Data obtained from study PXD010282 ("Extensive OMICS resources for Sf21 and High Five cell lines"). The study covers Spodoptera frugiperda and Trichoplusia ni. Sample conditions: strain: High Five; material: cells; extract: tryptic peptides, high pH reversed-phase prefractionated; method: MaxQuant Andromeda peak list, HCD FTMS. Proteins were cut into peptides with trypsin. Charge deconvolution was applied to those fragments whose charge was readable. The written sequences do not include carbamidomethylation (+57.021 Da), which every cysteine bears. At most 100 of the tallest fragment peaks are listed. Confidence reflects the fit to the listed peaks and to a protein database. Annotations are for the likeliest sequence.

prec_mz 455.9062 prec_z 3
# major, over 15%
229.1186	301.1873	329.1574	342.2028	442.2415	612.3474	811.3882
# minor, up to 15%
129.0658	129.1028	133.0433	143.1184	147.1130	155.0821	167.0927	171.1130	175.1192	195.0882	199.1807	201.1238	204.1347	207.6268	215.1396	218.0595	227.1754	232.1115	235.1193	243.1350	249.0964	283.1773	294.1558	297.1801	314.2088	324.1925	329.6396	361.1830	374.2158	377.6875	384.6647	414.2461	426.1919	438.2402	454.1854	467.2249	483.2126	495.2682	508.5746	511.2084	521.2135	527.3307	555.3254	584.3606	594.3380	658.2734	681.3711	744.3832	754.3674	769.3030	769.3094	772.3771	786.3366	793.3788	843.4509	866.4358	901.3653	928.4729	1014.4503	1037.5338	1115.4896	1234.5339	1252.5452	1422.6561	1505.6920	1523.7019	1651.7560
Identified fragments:
129.10  y(1)-H2O
133.04  imm. C(cam)
143.12  internal IG-CO
147.11  y(1)
155.08  internal PG
167.09  internal GH-CO
171.11  internal IG
195.09  internal GH
199.18  internal II-CO
201.12  internal DI-CO
204.13  y(2)
218.06  internal GC
227.18  internal II
229.12  internal DI
235.12  internal HP
283.18  y(3)-H2O
294.16  internal VGH
301.19  y(3)
329.16  b(3)
342.20  internal DII
377.69  y(7)++
414.25  a(4)
442.24  b(4)
454.19  internal CVGH
495.27  y(5)
527.33  a(5)
555.33  b(5)
594.34  y(6)
612.35  b(6)
744.38  a(7)
754.37  y(7)
772.38  b(7)
811.39  y(8)
928.47  b(9)
Top candidate: RGDIIGCVGHPGK
Conf.: confident, 99%
Modifications: only the fixed ones; Elemental formula: C57H96N20O17S; Calculated mass: 1364.6983 Da; Precursor error: -1.1 ppm